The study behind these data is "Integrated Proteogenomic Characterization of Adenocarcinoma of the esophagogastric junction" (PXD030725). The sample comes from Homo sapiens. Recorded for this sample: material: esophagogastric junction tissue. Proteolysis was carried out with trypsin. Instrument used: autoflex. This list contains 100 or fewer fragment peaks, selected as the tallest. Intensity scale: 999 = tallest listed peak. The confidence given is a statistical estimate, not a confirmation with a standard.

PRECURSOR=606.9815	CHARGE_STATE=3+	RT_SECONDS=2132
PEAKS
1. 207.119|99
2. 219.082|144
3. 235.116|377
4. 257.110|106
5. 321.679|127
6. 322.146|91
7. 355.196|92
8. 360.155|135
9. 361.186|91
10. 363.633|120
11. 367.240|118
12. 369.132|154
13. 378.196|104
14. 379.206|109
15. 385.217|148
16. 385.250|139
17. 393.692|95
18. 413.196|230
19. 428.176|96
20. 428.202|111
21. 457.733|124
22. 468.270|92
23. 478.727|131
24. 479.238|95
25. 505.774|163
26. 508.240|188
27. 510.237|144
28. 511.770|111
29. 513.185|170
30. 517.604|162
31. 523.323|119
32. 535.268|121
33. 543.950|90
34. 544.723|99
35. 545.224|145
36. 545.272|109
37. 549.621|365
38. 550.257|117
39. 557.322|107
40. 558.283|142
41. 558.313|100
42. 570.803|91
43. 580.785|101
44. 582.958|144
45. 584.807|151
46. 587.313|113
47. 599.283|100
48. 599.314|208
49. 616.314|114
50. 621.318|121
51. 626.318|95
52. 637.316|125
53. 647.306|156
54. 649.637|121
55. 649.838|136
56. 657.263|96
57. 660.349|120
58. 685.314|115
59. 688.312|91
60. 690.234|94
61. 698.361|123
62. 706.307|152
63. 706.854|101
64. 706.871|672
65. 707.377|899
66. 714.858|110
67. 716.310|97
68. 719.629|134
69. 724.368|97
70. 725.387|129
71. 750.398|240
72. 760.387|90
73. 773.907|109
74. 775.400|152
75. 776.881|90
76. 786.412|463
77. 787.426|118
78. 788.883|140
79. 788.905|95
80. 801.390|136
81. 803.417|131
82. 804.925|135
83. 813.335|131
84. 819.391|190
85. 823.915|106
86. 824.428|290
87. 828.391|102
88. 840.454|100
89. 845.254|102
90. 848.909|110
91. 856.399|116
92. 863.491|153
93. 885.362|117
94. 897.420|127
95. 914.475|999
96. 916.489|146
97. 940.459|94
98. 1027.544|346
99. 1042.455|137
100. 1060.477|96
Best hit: TAPHPSDIHLLYTEPK
Confidence in the match: 99%
Mods: none; Molecular formula: C83H127N21O25; Precursor error: -4.7 ppm; Bonds covered: 8 of 15; Order not fixed by the main ion series: T1-A2, P5-D7, Y12-K16
Assigned peaks:
y5	637.316
y6	750.398
y7	863.491
y9²⁺	557.322
y12²⁺	706.871
y13²⁺	775.400
y14²⁺	823.915
y14³⁺	549.621
b7	706.307
b8	819.391
b9²⁺	478.727
b10²⁺	535.268
y3-H2O	355.196
y11-NH3²⁺	649.838
y12-NH3²⁺	698.361
b7-H2O	688.312
b8-H2O	801.390
b13-H2O²⁺	714.858
y12²⁺ isotope	707.377